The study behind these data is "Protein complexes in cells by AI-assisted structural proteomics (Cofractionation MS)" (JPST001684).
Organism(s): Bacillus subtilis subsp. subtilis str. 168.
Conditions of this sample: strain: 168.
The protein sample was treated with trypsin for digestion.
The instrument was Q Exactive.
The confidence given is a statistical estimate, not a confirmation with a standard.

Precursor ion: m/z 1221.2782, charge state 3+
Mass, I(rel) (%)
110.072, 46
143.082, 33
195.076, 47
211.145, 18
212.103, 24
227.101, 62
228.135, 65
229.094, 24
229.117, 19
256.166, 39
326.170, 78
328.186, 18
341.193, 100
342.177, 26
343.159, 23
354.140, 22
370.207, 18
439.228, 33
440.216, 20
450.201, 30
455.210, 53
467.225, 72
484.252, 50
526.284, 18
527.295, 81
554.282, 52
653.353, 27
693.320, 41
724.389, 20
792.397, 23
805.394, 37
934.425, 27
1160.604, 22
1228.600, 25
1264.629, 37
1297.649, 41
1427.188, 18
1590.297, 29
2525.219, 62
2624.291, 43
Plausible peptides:
1. AALNNPEVEVVAVNDLTDANMLAHLLQ(deam)YDSVHGK [probable, 90%]
Monoisotopic mass: 3660.8094 Da
Precursor mass error: +0.9 ppm
Cleavages seen: 11 of 33
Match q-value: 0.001
Labelled peaks: 110.072 (imm. H) | 143.082 (b2) | 212.103 (int. NP) | 227.101 (int. PE) | 228.135 (int. LN) | 229.094 (int. NN) | 229.117 (int. EV) | 256.166 (b3) | 326.170 (int. PEV) | 328.186 (int. VEV) | 341.193 (y3) | 342.177 (int. LNN) | 343.159 (int. NDL) | 370.207 (b4) | 439.228 (int. LNNP) | 440.216 (int. NPEV) | 455.210 (int. PEVE) | 467.225 (b5-17) | 484.252 (b5) | 527.295 (y5) | 554.282 (int. PEVEV) | 653.353 (int. PEVEVV) | 693.320 (b7-17) | 792.397 (b8-17) | 805.394 (y7) | 934.425 (y8) | 1160.604 (y10) | 1297.649 (y11) | 1427.188 (y26^2)